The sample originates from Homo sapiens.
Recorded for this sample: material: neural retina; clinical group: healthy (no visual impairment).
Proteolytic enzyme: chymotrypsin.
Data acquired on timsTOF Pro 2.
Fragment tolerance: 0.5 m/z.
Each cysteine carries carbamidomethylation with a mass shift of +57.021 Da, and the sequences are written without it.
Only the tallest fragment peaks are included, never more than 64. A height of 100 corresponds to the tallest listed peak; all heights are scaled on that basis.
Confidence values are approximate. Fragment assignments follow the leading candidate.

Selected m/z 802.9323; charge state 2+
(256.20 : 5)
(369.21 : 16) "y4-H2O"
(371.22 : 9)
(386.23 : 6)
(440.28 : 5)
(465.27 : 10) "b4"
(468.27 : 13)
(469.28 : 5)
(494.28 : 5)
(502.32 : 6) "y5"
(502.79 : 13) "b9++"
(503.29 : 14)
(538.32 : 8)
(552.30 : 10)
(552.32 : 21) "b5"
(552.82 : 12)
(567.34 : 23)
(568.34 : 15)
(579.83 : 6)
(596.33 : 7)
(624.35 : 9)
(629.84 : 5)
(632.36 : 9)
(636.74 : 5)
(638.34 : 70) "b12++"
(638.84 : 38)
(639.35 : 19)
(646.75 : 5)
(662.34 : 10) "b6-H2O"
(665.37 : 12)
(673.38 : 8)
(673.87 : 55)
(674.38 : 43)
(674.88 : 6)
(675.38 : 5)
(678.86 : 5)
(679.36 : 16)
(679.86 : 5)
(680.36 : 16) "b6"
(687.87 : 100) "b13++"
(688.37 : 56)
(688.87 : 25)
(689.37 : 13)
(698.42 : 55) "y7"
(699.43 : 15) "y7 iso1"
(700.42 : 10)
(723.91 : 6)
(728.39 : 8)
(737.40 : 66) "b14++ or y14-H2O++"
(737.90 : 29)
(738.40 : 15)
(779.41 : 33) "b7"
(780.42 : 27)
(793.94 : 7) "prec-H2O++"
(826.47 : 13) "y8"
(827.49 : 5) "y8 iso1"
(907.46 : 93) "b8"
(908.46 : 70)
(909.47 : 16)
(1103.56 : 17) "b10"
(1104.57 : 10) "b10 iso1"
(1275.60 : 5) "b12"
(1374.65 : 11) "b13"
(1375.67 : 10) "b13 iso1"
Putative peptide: IDHVSQVQPVDGVVL, probability 99%
PTMs: none; Formula: C71H117N19O23; Monoisotopic mass: 1603.8570 Da; Mass error: -4.3 ppm; Explained intensity: 48%; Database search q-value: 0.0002; Organism: Homo sapiens; Order not fixed by the main ion series: I1-V4, D11-G12, V14-L15